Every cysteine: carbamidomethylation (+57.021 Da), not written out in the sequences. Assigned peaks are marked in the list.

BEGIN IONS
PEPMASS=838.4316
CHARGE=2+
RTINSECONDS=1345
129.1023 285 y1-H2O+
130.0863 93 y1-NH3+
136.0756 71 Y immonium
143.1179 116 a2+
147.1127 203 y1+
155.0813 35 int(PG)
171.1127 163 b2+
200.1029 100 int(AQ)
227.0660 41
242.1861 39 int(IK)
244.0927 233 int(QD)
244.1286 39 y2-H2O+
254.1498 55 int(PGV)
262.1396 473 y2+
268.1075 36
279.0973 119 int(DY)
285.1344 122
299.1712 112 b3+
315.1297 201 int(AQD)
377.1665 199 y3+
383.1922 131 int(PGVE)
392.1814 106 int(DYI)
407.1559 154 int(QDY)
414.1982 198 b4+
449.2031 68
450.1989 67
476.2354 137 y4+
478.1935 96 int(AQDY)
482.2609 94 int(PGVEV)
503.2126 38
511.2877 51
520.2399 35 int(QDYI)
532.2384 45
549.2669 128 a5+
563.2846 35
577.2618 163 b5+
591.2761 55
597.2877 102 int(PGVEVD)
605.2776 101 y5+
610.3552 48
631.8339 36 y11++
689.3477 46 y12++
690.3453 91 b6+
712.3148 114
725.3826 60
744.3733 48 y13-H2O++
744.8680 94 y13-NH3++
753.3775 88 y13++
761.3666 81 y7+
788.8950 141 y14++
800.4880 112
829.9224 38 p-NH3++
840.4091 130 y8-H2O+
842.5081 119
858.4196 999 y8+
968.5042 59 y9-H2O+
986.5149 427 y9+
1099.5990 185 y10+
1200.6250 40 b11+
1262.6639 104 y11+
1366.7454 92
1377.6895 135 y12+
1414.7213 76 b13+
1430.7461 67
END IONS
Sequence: VAQDYIKPGVEVDDK (confidence 99%)
Chemical formula: C74H118N18O26
Calculated mass: 1674.8465 Da
Precursor error: +1.3 ppm
Explained intensity: 85%
Protein: F420-non-reducing hydrogenase subunit A (mvhA, Q50783)
Residues: 413-427
Species: Methanothermobacter thermautotrophicus
Neutral mass: 1674.849 Da

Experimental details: Experimental condition: organism: SEM1b microbial consortium (Ruminiclostridium thermocellum, Coprothermobacter proteolyticus, Methanothermobacter thermautotrophicus and others); material: cells from culture; medium: spruce cellulose medium; time: 23 h. Digestion was done with trypsin. Acquired on Q Exactive with HCD.